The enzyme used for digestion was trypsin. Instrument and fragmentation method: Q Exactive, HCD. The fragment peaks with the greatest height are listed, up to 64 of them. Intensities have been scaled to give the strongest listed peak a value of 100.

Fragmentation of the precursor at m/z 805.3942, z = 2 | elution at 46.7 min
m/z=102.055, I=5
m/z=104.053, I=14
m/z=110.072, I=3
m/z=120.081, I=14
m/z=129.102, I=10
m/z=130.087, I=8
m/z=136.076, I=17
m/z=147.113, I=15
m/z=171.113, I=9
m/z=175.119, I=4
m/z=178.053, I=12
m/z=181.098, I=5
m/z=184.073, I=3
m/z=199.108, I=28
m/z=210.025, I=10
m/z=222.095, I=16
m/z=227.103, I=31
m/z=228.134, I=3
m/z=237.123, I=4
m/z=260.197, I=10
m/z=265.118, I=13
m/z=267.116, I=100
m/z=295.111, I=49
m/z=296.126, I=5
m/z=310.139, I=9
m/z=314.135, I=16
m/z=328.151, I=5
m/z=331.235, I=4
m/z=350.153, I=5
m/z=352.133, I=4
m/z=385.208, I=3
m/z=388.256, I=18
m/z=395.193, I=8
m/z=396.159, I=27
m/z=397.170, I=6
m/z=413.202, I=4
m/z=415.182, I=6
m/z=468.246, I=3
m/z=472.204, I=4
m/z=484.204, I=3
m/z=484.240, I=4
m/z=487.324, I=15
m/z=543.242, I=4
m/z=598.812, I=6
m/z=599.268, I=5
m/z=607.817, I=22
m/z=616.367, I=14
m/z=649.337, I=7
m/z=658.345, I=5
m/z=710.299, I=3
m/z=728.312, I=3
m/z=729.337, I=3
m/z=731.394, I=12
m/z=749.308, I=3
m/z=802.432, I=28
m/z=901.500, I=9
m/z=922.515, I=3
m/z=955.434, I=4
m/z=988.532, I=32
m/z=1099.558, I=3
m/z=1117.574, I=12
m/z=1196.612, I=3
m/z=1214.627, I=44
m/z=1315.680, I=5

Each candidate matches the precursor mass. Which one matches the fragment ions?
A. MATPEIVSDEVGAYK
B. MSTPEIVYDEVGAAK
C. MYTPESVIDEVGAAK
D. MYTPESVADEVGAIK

D

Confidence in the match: 0.99
What each peak is:
267.12	a2
295.11	b2
1214.63	y12
988.53	y10
227.10	int. PE
802.43	y8
199.11	int. TP
396.16	b3
607.82	y12^2
388.26	y4
136.08	immonium Y
314.14	int. PES
147.11	y1
487.32	y5
616.37	y6
104.05	immonium M
265.12	int. YT
1117.57	y11
731.39	y7
129.10	y1-18
260.20	y2
901.50	y9
171.11	int. VA
310.14	int. TPE-18
130.09	y1-17
649.34	y13-18^2
598.81	y12-18^2
415.18	int. TPES
296.13	int. PES-18
1315.68	y13
102.06	immonium E
328.15	int. TPE
658.35	y13^2
599.27	int. PESVAD
181.10	int. TP-18
331.24	y3
413.20	int. PESV
237.12	int. YT-28
484.24	int. PESVA
228.13	int. VGA
1196.61	y12-18
1099.56	y11-18